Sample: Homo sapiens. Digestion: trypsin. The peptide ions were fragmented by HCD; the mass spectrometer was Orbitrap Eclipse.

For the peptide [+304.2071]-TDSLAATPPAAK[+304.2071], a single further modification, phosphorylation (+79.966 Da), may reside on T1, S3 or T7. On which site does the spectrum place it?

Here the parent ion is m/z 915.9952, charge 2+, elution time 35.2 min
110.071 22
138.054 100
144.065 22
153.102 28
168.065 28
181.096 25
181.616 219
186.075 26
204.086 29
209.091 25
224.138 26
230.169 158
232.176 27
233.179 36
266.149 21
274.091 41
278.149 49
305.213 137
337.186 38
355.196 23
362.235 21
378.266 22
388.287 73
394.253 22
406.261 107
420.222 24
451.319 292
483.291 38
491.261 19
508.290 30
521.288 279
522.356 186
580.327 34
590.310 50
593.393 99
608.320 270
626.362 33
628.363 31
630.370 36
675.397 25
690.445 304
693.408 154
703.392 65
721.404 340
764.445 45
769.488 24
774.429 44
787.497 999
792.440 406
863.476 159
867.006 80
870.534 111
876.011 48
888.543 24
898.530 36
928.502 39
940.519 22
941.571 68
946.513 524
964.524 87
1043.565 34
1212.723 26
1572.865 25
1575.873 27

b3 at 608.320, b4 at 721.404 and b5 at 792.440 can be explained by T7 but not by S3. What is seen for b2 at 521.288, b4 at 721.404 and b5 at 792.440 fits T7 and does not fit T1. It sits on T7: [+304.2071]-TDSLAAT[+79.9663]PPAAK[+304.2071].

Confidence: 0.99
Identified fragments: 266.149: int. PPA, 305.213: tag ion, 337.186: int. PPAA, 378.266: a1, 406.261: b1, 451.319: y1, 521.288: b2, 522.356: y2, 580.327: a3, 590.310: b3-H2O, 593.393: y3, 608.320: b3, 690.445: y4, 693.408: a4, 703.392: b4-H2O, 721.404: b4, 764.445: a5, 774.429: b5-H2O, 787.497: y5, 792.440: b5, 863.476: b6, 867.006: precursor-H3PO4(2+), 870.534: y6-H3PO4, 941.571: y7-H3PO4, 946.513: b7-H3PO4, 1043.565: b8-H3PO4, 1212.723: y10-H3PO4